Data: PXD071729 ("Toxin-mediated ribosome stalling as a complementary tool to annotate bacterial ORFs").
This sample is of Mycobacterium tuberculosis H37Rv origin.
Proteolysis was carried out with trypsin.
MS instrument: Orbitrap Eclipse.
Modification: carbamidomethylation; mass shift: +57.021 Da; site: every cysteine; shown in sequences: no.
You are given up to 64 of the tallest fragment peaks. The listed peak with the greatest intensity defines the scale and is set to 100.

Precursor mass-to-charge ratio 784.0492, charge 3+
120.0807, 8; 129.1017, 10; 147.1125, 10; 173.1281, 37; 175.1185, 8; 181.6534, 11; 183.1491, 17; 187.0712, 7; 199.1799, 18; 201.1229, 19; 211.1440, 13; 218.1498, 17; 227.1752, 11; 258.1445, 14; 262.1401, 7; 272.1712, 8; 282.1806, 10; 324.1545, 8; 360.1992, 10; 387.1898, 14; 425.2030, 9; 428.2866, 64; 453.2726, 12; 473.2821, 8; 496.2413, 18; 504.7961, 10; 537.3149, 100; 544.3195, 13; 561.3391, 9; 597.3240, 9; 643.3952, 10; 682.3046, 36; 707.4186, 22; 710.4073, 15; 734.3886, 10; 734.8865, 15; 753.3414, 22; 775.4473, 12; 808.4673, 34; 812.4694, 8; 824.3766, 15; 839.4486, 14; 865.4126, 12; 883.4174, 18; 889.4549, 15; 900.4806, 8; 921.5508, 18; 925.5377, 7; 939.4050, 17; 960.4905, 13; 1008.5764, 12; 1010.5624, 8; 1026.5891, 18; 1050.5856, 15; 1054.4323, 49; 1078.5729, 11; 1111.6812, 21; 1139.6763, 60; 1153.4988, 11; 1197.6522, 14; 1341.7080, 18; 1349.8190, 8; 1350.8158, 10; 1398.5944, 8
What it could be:
#1 SLGEPIIELGSTVDDAAGEAYDK (0.99)
Calculated monoisotopic mass: 2349.1224 Da
Mass error: +1.4 ppm
Explained intensity: 32%
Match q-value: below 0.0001
Species: Mycobacterium tuberculosis
Neutral mass: 2349.126 Da
Order not shown by the fragments: S1-L2, P5-I6, G10-T12, G18-E19
Identified fragments: {"y1+": 147.11, "y2+": 262.14, "y3+": 425.20, "y4+": 496.24, "y6+": 682.30, "y7+": 753.34, "y8+": 824.38, "y9+": 939.41, "y10+": 1054.43, "y11+": 1153.50, "y14+": 1398.59, "b2+": 201.12, "b3+": 258.14, "b4+": 387.19, "b6+": 597.32, "b7+": 710.41, "b8+": 839.45, "y1-H2O+": 129.10, "b11-H2O+": 1078.57, "a2+": 173.13, "internal EPII": 453.27}